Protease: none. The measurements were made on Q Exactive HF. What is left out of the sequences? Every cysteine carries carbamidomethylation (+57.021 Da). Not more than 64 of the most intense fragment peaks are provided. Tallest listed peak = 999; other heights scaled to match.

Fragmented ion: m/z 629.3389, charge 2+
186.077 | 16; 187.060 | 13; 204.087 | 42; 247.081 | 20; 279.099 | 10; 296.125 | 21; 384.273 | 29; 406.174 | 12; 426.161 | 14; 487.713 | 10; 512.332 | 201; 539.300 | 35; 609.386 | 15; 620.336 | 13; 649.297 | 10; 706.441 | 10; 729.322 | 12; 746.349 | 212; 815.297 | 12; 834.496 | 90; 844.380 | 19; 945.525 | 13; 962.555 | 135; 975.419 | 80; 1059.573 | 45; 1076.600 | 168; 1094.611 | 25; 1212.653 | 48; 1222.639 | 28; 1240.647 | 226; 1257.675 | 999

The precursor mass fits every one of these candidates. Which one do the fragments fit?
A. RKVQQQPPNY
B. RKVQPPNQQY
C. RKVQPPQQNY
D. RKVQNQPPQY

Answer: C
Matches (b and y ions) = 6 for A, 7 for B, 10 for C and 4 for D.

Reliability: firm
Fragment annotation: 279.099 (y2-NH3) | 296.125 (y2) | 384.273 (b3) | 406.174 (y3-H2O) | 512.332 (b4) | 609.386 (b5) | 620.336 (p-H2O^2+) | 649.297 (y5) | 706.441 (b6) | 729.322 (y6-NH3) | 746.349 (y6) | 834.496 (b7) | 945.525 (b8-NH3) | 962.555 (b8) | 1059.573 (b9-NH3) | 1076.600 (b9) | 1257.675 (p)